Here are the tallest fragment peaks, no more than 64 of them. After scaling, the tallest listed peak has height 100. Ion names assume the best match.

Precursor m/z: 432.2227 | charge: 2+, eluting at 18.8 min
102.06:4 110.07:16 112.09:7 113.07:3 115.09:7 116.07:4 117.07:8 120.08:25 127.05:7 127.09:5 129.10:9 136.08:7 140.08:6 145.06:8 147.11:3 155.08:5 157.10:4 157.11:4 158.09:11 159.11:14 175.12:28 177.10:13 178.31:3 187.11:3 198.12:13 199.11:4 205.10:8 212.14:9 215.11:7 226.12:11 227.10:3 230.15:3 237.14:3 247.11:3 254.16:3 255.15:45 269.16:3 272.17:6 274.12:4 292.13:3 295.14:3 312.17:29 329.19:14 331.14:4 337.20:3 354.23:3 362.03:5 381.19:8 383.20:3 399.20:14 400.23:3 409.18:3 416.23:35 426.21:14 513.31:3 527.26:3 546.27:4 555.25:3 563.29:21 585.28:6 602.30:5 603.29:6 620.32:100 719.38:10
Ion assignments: y(1) (175.12), y(2) (272.17), y(3) (329.19), y(4) (416.23), y(5) (563.29), y(6) (620.32), y(7) (719.38), b(2) (145.06), y(1)-18 (157.11), y(1)-17 (158.09), y(2)-18 (254.16), y(2)-17 (255.15), y(3)-17 (312.17), y(4)-17 (399.20), y(5)-17 (546.27), y(6)-18 (602.30), y(6)-17 (603.29), b(2)-18 (127.05), b(3)-18 (226.12), a(2) (117.07), int(GP-28) (127.09), int(VG-28) (129.10), int(GP) (155.08), int(VG) (157.10), int(SV-28) (159.11), int(GF-28) (177.10), int(SV) (187.11), int(GF) (205.10), int(GFS-18) (274.12), int(GFS) (292.13), imm R-17 (112.09), imm F (120.08)
Rank 1: GSVGFSGPR (very high, 99%)
Mods: none | Formula: C37H58N12O12 | Theoretical neutral mass: 862.4297 Da | Precursor mass error: +1.3 ppm | Intensity explained: 74% | Taxon: Scylla paramamosain | Measured neutral mass: 862.431 Da

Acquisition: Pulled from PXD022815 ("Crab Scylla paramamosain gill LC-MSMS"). Source organism: Scylla paramamosain. Proteolytic enzyme: trypsin. Fragment spectra were generated by HCD and measured on Orbitrap Fusion Lumos.